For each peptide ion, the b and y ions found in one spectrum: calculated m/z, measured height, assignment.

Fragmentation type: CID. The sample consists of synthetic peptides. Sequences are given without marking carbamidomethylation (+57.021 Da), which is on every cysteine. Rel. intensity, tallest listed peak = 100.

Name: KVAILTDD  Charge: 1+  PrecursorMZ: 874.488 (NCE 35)
[
[299.208,3] [b3]
[350.119,5] [y3]
[412.292,25] [b4]
[463.203,6] [y4]
[525.376,57] [b5]
[576.288,15] [y5]
[626.424,40] [b6]
[647.325,13] [y6]
[741.451,100] [b7]
[746.393,8] [y7]
]

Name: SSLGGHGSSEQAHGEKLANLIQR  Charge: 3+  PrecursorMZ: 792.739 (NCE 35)
[
[478.306,7] [y8^2+]
[539.257,15] [b6]
[571.338,15] [y10^2+]
[596.279,7] [b7]
[618.274,11] [b13^2+]
[639.867,15] [y11^2+]
[643.389,15] [y5]
[646.784,11] [b14^2+]
[675.386,11] [y12^2+]
[683.311,7] [b8]
[711.306,22] [b15^2+]
[714.426,30] [y6]
[739.415,11] [y13^2+]
[770.343,19] [b9]
[775.353,100] [b16^2+]
[827.510,30] [y7]
[831.895,7] [b17^2+]
[847.453,11] [y15^2+]
[867.414,11] [b18^2+]
[890.969,26] [y16^2+]
[919.479,93] [y17^2+]
[955.605,15] [y8]
[980.977,7] [b20^2+]
[988.009,11] [y18^2+]
[1016.520,19] [y19^2+]
[1027.444,7] [b11]
[1037.519,11] [b21^2+]
[1045.030,41] [y20^2+]
[1084.647,7] [y9]
[1098.481,11] [b12]
[1101.549,15] [b22^2+]
[1141.669,19] [y10]
[1235.540,4] [b13]
[1278.728,7] [y11]
]

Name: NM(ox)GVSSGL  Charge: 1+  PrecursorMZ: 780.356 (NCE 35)
[
[262.086,23] [b2]
[276.155,2] [y3]
[319.107,23] [b3]
[363.187,7] [y4]
[418.175,100] [b4]
[462.256,4] [y5]
[505.208,27] [b5]
[519.277,30] [y6]
[592.240,25] [b6]
[649.261,27] [b7]
[666.313,15] [y7]
]

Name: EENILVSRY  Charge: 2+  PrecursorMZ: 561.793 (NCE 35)
[
[182.081,4] [y1]
[259.092,3] [b2]
[338.182,7] [y2]
[373.135,5] [b3]
[425.214,100] [y3]
[432.751,1] [y7^2+]
[471.256,25] [b8^2+]
[486.219,16] [b4]
[497.272,2] [y8^2+]
[524.283,64] [y4]
[599.304,12] [b5]
[637.367,92] [y5]
[698.372,15] [b6]
[750.451,6] [y6]
[785.404,2] [b7]
[864.494,9] [y7]
[941.505,8] [b8]
]

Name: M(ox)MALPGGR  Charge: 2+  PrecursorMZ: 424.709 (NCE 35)
[
[175.119,6] [y1]
[279.083,44] [b2]
[289.162,3] [y3]
[350.120,50] [b3]
[351.192,5] [y7^2+]
[386.215,100] [y4]
[463.204,41] [b4]
[499.299,54] [y5]
[560.257,2] [b5]
[570.336,72] [y6]
[617.279,13] [b6]
[674.300,3] [b7]
[701.376,5] [y7]
]

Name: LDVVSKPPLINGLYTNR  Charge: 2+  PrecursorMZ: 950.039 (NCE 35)
[
[328.187,4] [b3]
[427.255,3] [b4]
[514.287,3] [b5]
[553.273,1] [y4]
[629.351,6] [y11^2+]
[642.382,3] [b6]
[693.399,3] [y12^2+]
[723.378,2] [y6]
[736.915,4] [y13^2+]
[739.435,2] [b7]
[755.437,1] [b14^2+]
[786.449,2] [y14^2+]
[805.961,1] [b15^2+]
[836.488,18] [b8]
[837.421,6] [y7]
[862.983,1] [b16^2+]
[893.497,3] [y16^2+]
[1062.656,2] [b10]
[1063.589,5] [y9]
[1160.642,3] [y10]
[1257.695,100] [y11]
[1385.790,3] [y12]
[1472.822,3] [y13]
]

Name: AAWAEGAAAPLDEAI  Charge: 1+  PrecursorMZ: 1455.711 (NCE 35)
[
[586.262,1] [b6]
[657.345,66] [y6]
[728.336,42] [b8]
[799.373,100] [b9]
[896.426,2] [b10]
[927.478,10] [y10]
[1009.510,10] [b11]
[1056.521,5] [y11]
[1124.537,7] [b12]
[1127.558,8] [y12]
[1253.580,32] [b13]
[1313.637,12] [y13]
[1324.617,67] [b14]
[1384.674,2] [y14]
]